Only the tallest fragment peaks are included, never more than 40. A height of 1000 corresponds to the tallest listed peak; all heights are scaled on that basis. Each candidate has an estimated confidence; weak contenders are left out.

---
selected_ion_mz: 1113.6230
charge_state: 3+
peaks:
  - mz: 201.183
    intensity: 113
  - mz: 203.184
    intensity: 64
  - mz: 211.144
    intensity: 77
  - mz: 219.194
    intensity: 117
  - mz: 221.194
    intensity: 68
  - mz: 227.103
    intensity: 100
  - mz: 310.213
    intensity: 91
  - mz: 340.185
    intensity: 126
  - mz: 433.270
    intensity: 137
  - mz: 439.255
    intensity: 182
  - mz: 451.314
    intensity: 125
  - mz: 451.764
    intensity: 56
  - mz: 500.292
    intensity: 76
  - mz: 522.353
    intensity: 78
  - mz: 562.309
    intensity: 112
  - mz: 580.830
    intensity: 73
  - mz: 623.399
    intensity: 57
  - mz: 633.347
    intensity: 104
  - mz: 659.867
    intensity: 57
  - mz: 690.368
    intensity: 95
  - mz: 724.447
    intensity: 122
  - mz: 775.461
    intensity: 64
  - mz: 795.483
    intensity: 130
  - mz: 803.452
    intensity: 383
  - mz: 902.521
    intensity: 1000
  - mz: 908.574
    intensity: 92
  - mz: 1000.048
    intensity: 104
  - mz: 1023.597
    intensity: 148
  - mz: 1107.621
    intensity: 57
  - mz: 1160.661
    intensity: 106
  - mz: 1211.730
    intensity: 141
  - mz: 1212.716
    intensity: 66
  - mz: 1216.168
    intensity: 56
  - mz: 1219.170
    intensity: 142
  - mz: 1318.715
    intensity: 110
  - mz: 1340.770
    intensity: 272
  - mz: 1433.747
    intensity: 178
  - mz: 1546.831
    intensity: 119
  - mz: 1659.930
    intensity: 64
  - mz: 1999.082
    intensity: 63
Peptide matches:
* [iTRAQ8plex]-QEAGLVPIVEPEILIDGTHDLATTAK[iTRAQ8plex] | 0.99
Molecular formula: C135[13C]14H248N36[15N]2O47
Calculated monoisotopic mass: 3337.8594 Da
Share of listed intensity explained: 88%
Cleavage: one end was not made by the enzyme
Ions assigned: int PI = 211.144, int EP = 227.103, int LVP = 310.213, int PEI = 340.185, b1 = 433.270, int PIVE = 439.255, y1 = 451.314, y2 = 522.353, b2 = 562.309, y8++ = 580.830, y3 = 623.399, b3 = 633.347, y10++ = 659.867, b4 = 690.368, y4 = 724.447, a5 = 775.461, y5 = 795.483, b5 = 803.452, b6 = 902.521, y6 = 908.574, y16++ = 1000.048, y7 = 1023.597, prec-H2O+++ = 1107.621, y8 = 1160.661, b9 = 1211.730, y20++ = 1219.170, y10 = 1318.715, b10 = 1340.770, y11 = 1433.747, y12 = 1546.831, y13 = 1659.930, y16 = 1999.082

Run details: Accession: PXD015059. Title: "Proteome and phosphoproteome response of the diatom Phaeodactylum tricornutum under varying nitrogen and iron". The biological source of the sample is Phaeodactylum tricornutum. Recorded for this sample: material: cells. The proteins were cleaved with trypsin. Run on LTQ Orbitrap Velos.